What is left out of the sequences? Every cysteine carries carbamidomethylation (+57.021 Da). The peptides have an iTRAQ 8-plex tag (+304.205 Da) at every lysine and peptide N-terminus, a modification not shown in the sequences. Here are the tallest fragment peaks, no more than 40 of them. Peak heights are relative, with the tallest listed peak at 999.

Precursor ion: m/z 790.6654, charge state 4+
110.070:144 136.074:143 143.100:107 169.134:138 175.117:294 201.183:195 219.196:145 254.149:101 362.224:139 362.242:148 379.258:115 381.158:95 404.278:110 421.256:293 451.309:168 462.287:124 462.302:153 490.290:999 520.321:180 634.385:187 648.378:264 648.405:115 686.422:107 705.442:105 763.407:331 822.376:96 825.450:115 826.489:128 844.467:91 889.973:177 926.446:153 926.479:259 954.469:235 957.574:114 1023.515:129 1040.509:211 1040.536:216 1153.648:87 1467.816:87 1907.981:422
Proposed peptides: {"GQPVGTIAAVDHQAEEVLNYDQVFVR": "99%"}
Precursor error: +0.7 ppm; Matched intensity: 59%; Cleavages seen: 14 of 25; Neutral mass: 3158.632 Da; Order not shown by the fragments: G1-Q2, P3-V4, G5-T6, A8-A14, V17-L18, F24-V25
Peaks accounted for: 490.29 -> b2; 1907.98 -> b16; 763.41 -> y6; 175.12 -> y1; 421.26 -> y3; 648.38 -> y5; 926.48 -> y7; 1040.51 -> y8; 520.32 -> y4; 889.97 -> b15^2; 462.30 -> a2; 110.07 -> immonium H; 136.07 -> immonium Y; 825.45 -> b14^2; 957.57 -> b7; 686.42 -> b4; 254.15 -> internal-PVG; 844.47 -> b6

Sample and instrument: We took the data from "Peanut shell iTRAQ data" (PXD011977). Organism(s): Arachis hypogaea. The sample: run type: fraction series; material: shell; extract: high-pH reversed-phase peptide fraction; itraq channels: mixed treatment conditions. Proteins were digested with trypsin. The instrument in this experiment was TripleTOF 5600.